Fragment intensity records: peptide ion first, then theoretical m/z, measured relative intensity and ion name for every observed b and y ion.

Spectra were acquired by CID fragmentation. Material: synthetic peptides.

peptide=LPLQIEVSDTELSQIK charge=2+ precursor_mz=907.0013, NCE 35
260.197 10 y2
324.228 60 b3
388.255 40 y3
452.287 330 b4
467.248 10 y8^2
475.287 200 y4
560.298 20 y10^2
565.371 230 b5
588.372 170 y5
681.362 100 y12^2
694.413 240 b6
717.414 80 y6
745.391 40 y13^2
793.482 360 b7
801.933 50 y14^2
818.462 280 y7
850.459 380 y15^2
880.514 80 b8
933.489 320 y8
995.541 150 b9
1020.521 989 y9
1096.589 30 b10
1119.589 589 y10
1225.631 200 b11
1248.632 999 y11
1338.715 120 b12
1361.716 569 y12
1425.747 20 b13
1489.774 170 y13
1553.806 30 b14
1602.859 150 y14
1666.890 30 b15

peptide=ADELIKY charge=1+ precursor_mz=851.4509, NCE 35
310.176 420 y2
316.114 210 b3
423.260 140 y3
429.198 999 b4
536.344 100 y4
542.282 819 b5
665.387 669 y5
670.377 210 b6

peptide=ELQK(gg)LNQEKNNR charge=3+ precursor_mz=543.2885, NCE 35
243.134 20 b2
266.154 40 y4^2
289.162 10 y2
330.675 30 y5^2
371.193 40 b3
394.704 100 y6^2
403.205 80 y3
451.726 999 y7^2
484.762 10 b7^2
508.268 989 y8^2
531.300 959 y4
613.330 20 b4
629.337 639 y9^2
660.342 30 y5
693.366 250 y10^2
726.414 20 b5
727.373 20 b11^2

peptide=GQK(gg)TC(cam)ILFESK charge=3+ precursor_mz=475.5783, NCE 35
147.113 10 y1
186.087 40 b2
234.145 90 y2
255.632 40 y4^2
265.140 20 b4^2
312.174 270 y5^2
345.155 200 b5^2
363.187 100 y3
368.716 90 y6^2
401.697 440 b6^2
428.225 100 b3
448.731 320 y7^2
458.239 789 b7^2
499.255 120 y8^2
510.256 999 y4
529.273 50 b4
531.774 80 b8^2
596.295 70 b9^2
620.324 280 y9^2
623.340 949 y5
639.811 30 b10^2
689.304 130 b5
736.424 190 y6
802.388 140 b6
896.455 10 y7